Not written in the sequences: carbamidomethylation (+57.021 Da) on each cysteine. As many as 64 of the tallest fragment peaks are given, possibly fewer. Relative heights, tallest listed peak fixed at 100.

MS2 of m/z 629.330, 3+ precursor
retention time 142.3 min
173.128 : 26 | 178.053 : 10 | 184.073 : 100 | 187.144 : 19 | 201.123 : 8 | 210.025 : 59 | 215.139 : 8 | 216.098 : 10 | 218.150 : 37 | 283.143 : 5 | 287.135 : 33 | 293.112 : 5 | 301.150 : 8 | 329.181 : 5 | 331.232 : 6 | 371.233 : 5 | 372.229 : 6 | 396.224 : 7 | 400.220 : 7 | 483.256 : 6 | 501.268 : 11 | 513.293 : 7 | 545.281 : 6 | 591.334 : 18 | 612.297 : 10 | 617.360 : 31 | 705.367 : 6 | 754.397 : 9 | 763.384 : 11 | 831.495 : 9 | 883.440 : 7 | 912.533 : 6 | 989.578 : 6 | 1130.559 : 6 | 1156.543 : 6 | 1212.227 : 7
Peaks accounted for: 201.12: y2-NH3, 218.15: y2, 283.14: b2-H2O, 287.14: int(SQA), 301.15: b2, 329.18: int(ISQ), 331.23: y3, 396.22: b3-H2O, 400.22: int(ISQA), 545.28: b4, 617.36: y6, 763.38: b6, 831.50: y8, 1156.54: b9
Peptide matches:
1. [+43.0058]-EKLMAFYETISQAIKA 0.85
PTMs: carbamylation on the N-terminus; Molecular formula: C85H136N20O26S; Calculated mass: 1884.9655 Da; Cleavages seen: 8 of 15; From protein: Apolipoprotein A-I (APOA1, B5XBH3); Residues: 247-262; Precursor neutral mass: 1884.968 Da

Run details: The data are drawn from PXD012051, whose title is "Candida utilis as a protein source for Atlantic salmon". The sample material stems from Salmo salar. The sample: material: blood plasma. enzyme=trypsin. Acquisition was done on Q Exactive.